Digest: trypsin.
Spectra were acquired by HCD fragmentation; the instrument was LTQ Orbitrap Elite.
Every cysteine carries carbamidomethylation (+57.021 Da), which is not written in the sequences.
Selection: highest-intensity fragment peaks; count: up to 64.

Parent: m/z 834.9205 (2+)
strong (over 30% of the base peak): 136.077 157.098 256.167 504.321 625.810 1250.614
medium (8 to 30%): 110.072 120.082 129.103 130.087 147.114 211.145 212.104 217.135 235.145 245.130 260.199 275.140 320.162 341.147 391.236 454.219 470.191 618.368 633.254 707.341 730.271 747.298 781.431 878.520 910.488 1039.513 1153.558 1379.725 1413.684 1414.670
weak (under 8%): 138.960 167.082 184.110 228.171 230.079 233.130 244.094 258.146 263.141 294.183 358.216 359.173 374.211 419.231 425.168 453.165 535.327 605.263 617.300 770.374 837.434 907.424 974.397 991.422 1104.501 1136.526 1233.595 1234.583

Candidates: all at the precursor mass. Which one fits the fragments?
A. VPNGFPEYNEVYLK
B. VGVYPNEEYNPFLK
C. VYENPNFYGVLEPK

VGVYPNEEYNPFLK, candidate B. b and y ions with a match: 2 for A, 14 for B and 2 for C.

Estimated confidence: firm, 99%
Peaks accounted for: immonium F (120.082) | a2 (129.103) | y1-NH3 (130.087) | immonium Y (136.077) | y1 (147.114) | b2 (157.098) | int. PN-CO (184.110) | int. PN (212.104) | int. PF-CO (217.135) | a3 (228.171) | int. VY-CO (235.145) | int. NE (244.094) | int. PF (245.130) | b3 (256.167) | y2 (260.199) | int. VY (263.141) | int. GVY (320.162) | int. PNE (341.147) | int. PFL (358.216) | int. NPF (359.173) | a4 (391.236) | b4 (419.231) | int. PNEE (470.191) | y4 (504.321) | y10-NH3++ (617.300) | y5 (618.368) | y10++ (625.810) | int. PNEEY (633.254) | y11++ (707.341) | int. PNEEYN (747.298) | y6 (781.431) | y8 (1039.513) | y9-NH3 (1136.526) | y9 (1153.558) | y10-NH3 (1233.595) | y10 (1250.614) | y11 (1413.684)